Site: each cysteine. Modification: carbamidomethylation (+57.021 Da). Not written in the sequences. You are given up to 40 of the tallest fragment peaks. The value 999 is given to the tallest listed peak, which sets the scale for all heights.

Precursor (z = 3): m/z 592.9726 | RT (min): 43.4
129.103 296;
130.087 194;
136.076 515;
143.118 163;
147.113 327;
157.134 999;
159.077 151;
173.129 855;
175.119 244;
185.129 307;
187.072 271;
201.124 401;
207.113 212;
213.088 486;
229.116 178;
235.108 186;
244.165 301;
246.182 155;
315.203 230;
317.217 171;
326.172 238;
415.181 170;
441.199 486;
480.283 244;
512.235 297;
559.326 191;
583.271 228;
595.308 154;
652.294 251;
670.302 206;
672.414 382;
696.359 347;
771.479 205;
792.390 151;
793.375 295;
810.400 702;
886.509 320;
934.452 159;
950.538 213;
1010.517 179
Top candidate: ALPDLDAASINTDYAVK
Assignment confidence: 99%
Close rivals: nothing close
Modified residues: none
Monoisotopic mass: 1775.8941 Da
Mass error: +1.0 ppm
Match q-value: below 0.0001
Measured neutral mass: 1775.896 Da
Peak annotations:
| m/z | ion |
|---|---|
| 157.134 | a(2) |
| 810.400 | y(7) |
| 136.076 | Imm-Y |
| 441.199 | internal PDLD |
| 696.359 | b(7) |
| 147.113 | y(1) |
| 185.129 | b(2) |
| 512.235 | internal PDLDA |
| 129.103 | y(1)-H2O |
| 793.375 | y(7)-NH3 |
| 480.283 | y(4) |
| 326.172 | internal LPD |
| 583.271 | internal PDLDAA |
| 130.087 | y(1)-NH3 |
| 1010.517 | y(9) |
| 317.217 | y(3) |
| 246.182 | y(2) |
| 595.308 | y(5) |
| 792.390 | y(7)-H2O |
Apparently also in the isolation window: ADLDVIMIAPK [z=2] - b(2) 187.072, y(2) 244.165, y(3) 315.203, b(4) 415.181, y(5) 559.326, y(6) 672.414, y(7) 771.479, y(8) 886.509

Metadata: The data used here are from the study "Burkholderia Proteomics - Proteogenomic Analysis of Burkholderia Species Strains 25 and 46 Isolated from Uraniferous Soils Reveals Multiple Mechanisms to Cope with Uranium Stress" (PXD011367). The material is from Burkholderia sp. H5.7(2011). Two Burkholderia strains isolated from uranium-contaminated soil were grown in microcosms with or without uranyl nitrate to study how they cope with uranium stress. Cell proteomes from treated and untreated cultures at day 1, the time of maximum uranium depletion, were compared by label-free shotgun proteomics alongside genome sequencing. Proteins were cut into peptides with trypsin. The instrument used was Q Exactive.